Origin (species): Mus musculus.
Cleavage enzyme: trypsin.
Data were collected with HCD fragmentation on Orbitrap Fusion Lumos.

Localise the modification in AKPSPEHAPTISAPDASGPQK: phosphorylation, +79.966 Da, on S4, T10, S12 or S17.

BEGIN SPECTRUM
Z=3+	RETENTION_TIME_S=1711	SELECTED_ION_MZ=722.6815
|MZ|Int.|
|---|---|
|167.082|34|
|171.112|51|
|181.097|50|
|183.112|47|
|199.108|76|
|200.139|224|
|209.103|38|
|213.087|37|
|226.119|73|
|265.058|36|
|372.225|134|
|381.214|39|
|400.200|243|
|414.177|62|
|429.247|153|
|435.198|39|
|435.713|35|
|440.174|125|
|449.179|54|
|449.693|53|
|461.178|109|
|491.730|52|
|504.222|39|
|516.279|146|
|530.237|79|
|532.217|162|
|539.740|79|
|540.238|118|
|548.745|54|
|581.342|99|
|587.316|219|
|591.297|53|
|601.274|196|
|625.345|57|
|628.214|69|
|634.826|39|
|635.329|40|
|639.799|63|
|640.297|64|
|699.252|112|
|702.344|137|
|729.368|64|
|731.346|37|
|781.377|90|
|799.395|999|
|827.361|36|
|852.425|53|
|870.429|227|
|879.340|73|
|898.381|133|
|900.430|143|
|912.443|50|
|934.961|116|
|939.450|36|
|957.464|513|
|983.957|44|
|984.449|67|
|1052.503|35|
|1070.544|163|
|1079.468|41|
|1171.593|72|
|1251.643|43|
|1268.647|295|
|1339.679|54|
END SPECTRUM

There is a fit between b8 at 898.381, y12 at 1171.593 and y13 at 1268.647 and S4, and none between b8 at 898.381, y12 at 1171.593 and y13 at 1268.647 and T10. For y10 at 957.464, y11 at 1070.544 and y13 at 1268.647, S4 gives a match and placement on S12 gives none. A fit to y8 at 799.395, y10 at 957.464 and y13 at 1268.647 is obtained with S4 and not with S17. The modification is located at S4, i.e. AKPS[Phospho]PEHAPTISAPDASGPQK.

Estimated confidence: 0.99
Assigned peaks: 171.112 = int(PT-CO), 181.097 = int(PT-H2O), 183.112 = b2-NH3, 199.108 = int(PT), 200.139 = b2, 209.103 = int(HA), 213.087 = int(PD), 226.119 = int(PQ), 265.058 = int(PS[Phospho]), 372.225 = y3, 400.200 = y8^2, 414.177 = b7^2, 429.247 = y4, 435.198 = int(PEHA), 435.713 = y9^2, 449.693 = b8^2, 516.279 = y5, 539.740 = b10-H2O^2, 540.238 = b10-NH3^2, 548.745 = b10^2, 587.316 = y6, 628.214 = int(PS[Phospho]PEH), 634.826 = y13^2, 635.329 = b13-H3PO4^2, 639.799 = b12-H2O^2, 640.297 = b12-NH3^2, 699.252 = int(PS[Phospho]PEHA), 702.344 = y7, 729.368 = b7-H3PO4, 781.377 = y8-H2O, 799.395 = y8, 852.425 = y9-H2O, 870.429 = y9, 898.381 = b8, 934.961 = y19-H3PO4^2, 939.450 = y10-H2O, 957.464 = y10, 983.957 = y19^2, 1070.544 = y11, 1079.468 = b10-NH3, 1171.593 = y12, 1268.647 = y13, 1339.679 = y14